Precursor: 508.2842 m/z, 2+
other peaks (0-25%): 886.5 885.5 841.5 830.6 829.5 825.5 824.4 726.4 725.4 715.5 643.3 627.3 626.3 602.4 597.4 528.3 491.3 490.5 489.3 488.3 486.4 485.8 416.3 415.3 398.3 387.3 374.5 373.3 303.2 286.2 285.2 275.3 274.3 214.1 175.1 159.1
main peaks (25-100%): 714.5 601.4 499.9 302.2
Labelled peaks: 175.1 = y1 | 274.3 = y2 | 373.3 = y3 | 488.3 = y4 | 601.4 = y5 | 714.5 = y6 | 829.5 = y7 | 302.2 = b2 | 528.3 = b4 | 643.3 = b5 | 841.5 = b7 | 626.3 = b5-NH3 | 725.4 = b6-NH3 | 824.4 = b7-NH3 | 387.3 = a3 | 415.3 = b3 or y7(2+) | 374.5 = y3 isotope | 489.3 = y4 isotope | 602.4 = y5 isotope | 627.3 = b5-NH3 isotope | 715.5 = y6 isotope | 726.4 = b6-NH3 isotope | 825.5 = b7-NH3 isotope | 830.6 = y7 isotope
Suggested sequence: WDILDVVR (confidence 99%)
Calculated mass: 1014.5498 Da | Mass error: +4.0 ppm | Share of listed intensity explained: 67% | Cleavages seen: 7 of 7 | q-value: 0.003 | Residues whose order the peaks leave open: none

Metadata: The study's record names Bathymodiolus thermophilus and Bathymodiolus azoricus. Sample conditions: material: gill tissue. Enzyme used for proteolysis: trypsin. MS2 resolution: low (0.5 m/z tolerance).